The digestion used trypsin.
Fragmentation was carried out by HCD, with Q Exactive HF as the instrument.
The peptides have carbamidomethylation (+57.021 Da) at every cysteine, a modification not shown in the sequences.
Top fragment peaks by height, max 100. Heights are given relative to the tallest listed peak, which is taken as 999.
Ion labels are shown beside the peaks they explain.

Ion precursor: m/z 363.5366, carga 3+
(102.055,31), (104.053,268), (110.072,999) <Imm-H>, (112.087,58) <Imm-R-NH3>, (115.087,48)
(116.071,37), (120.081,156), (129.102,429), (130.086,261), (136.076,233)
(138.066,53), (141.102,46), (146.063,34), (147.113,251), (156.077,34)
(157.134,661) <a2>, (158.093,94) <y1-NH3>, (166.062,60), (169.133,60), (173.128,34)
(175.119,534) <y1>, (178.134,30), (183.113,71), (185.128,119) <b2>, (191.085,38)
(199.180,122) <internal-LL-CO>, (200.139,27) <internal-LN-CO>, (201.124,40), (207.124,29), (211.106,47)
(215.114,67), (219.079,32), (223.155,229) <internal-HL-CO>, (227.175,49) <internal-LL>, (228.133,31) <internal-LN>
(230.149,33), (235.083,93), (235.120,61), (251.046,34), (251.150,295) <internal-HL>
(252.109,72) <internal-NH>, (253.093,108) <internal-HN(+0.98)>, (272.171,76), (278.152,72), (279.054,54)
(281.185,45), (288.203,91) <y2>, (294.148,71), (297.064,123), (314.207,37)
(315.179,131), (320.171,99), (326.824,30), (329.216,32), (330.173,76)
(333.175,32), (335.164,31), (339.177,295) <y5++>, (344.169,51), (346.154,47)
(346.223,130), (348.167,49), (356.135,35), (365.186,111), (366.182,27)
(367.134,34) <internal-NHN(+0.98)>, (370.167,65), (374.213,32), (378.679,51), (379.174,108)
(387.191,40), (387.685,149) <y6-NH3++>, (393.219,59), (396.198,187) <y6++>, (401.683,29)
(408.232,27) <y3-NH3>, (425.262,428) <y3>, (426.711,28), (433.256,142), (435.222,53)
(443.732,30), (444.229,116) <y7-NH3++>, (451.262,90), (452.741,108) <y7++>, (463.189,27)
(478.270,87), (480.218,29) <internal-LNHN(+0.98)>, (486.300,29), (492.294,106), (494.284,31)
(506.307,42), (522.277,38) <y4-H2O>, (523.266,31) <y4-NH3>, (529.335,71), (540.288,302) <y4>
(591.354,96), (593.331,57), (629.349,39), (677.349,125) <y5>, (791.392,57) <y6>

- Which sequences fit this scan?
  ALLNHN(+0.98)HLR
Probability: 99%

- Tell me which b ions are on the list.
  b2.